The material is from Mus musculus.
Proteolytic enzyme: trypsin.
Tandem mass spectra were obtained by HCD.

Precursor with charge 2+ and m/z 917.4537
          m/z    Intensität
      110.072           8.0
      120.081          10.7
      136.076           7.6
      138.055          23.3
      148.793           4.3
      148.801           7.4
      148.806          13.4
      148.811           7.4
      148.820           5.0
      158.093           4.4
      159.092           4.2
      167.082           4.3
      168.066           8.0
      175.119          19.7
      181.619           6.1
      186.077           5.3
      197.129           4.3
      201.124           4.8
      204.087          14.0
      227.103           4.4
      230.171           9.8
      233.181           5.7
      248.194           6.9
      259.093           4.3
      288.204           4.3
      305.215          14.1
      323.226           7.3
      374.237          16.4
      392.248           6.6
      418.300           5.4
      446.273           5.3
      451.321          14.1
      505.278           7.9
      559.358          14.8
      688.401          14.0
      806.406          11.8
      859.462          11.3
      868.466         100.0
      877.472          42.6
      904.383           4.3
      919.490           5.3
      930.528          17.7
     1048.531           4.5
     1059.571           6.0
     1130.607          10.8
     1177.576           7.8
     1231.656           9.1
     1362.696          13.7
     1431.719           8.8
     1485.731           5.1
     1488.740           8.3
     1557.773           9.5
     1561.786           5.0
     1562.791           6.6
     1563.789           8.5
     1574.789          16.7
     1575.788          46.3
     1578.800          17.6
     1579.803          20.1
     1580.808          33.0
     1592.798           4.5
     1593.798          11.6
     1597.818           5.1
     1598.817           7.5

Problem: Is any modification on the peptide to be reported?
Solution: Yes. To be listed: a TMTpro tag on the N-terminus and phosphorylation on S1.

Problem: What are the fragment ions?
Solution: 158.093 y1-NH3; 175.119 y1; 288.204 y2; 305.215 cleaved tag; 446.273 y4; 505.278 b2-H3PO4; 559.358 y5; 688.401 y6; 806.406 b5-H3PO4; 868.466 p-H3PO4++; 904.383 b5; 919.490 b6-H3PO4; 930.528 y8; 1048.531 b7-H3PO4; 1059.571 y9; 1130.607 y10; 1177.576 b8-H3PO4; 1231.656 y11; 1362.696 y12

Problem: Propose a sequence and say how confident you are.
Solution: (+304.21)-S(+79.97)MTAELEELASIR (prob. 0.99)

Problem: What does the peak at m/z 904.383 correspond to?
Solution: That's b5 at m/z 904.383, in other words the first 5 residues (SMTAE), charge 1+.